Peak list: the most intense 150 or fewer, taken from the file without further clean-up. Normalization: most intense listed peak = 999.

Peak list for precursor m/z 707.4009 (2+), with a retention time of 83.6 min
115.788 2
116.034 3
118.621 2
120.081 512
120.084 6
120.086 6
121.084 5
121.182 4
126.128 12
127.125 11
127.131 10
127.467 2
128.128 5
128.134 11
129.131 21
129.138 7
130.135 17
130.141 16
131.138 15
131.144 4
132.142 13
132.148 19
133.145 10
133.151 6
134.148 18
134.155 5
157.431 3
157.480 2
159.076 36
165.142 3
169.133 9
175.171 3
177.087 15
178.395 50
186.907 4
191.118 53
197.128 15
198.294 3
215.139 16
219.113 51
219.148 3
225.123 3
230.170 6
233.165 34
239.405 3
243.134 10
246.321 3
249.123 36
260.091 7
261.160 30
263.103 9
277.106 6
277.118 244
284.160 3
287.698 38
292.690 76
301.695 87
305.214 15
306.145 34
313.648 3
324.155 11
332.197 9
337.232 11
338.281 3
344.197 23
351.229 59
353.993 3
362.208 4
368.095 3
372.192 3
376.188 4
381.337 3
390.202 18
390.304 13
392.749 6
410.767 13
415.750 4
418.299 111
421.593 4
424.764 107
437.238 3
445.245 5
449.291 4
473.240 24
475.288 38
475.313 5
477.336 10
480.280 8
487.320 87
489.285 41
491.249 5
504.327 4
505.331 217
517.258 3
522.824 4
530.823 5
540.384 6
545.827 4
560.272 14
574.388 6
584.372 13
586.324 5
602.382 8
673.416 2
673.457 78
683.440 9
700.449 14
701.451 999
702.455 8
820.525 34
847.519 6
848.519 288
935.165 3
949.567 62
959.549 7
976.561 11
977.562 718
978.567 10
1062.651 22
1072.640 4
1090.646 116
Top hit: [TMTpro]-LSPVFELFAS
Chance of being right: 99%
Close rivals: n/a
Formula: C62[13C]7H105N11[15N]2O18
Calculated mass: 1412.7876 Da
Mass error: -0.3 ppm
Intensity explained: 85%
Bond coverage: 8 of 9
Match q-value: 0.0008
Taxon: Saccharomyces cerevisiae
Precursor neutral mass: 1412.787 Da
Residues the ladder does not order: A9-S10
Interpreted peaks:
| m/z | ion |
|---|---|
| 120.081 | imm. F |
| 121.084 | imm. F isotope |
| 126.128 | reporter |
| 127.125 | reporter |
| 127.131 | reporter |
| 128.128 | reporter |
| 128.134 | reporter |
| 129.131 | reporter |
| 129.138 | reporter |
| 130.135 | reporter |
| 130.141 | reporter |
| 131.138 | reporter |
| 131.144 | reporter |
| 132.142 | reporter |
| 132.148 | reporter |
| 133.145 | reporter |
| 133.151 | reporter |
| 134.148 | reporter |
| 134.155 | reporter |
| 159.076 | y2-H2O |
| 169.133 | internal PV-CO |
| 177.087 | y2 |
| 191.118 | internal FA-CO |
| 197.128 | internal PV |
| 215.139 | internal EL-CO |
| 219.113 | internal FA |
| 225.123 | internal EL-H2O |
| 233.165 | internal LF-CO |
| 243.134 | internal EL |
| 249.123 | internal FE-CO |
| 261.160 | internal LF |
| 277.118 | internal FE |
| 284.160 | internal SPV |
| 305.214 | whole tag |
| 306.145 | y3-H2O |
| 324.155 | y3 |
| 332.197 | internal LFA |
| 344.197 | internal PVF |
| 372.192 | internal FEL-H2O |
| 376.188 | internal VFE |
| 390.202 | internal FEL |
| 390.304 | a1 |
| 418.299 | b1 |
| 437.238 | y4 |
| 473.240 | internal PVFE |
| 477.336 | a2 |
| 487.320 | b2-H2O |
| 505.331 | b2 |
| 574.388 | a3 |
| 584.372 | b3-H2O |
| 586.324 | internal PVFEL |
| 602.382 | b3 |
| 673.457 | a4 |
| 683.440 | b4-H2O |
| 701.451 | b4 |
| 702.455 | b4 isotope |
| 820.525 | a5 |
| 848.519 | b5 |
| 949.567 | a6 |
| 959.549 | b6-H2O |
| 977.562 | b6 |
| 978.567 | b6 isotope |
| 1062.651 | a7 |
| 1072.640 | b7-H2O |
| 1090.646 | b7 |

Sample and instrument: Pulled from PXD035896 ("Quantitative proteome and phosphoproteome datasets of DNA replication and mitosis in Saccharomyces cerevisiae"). Origin (species): Saccharomyces cerevisiae. The sample: strain: W303; material: cells; genotype: wild type; medium: YEPD (yeast extract, peptone, glucose); method: TMT isobaric labelling. The proteins were cleaved with trypsin. MS/MS fragmentation: HCD.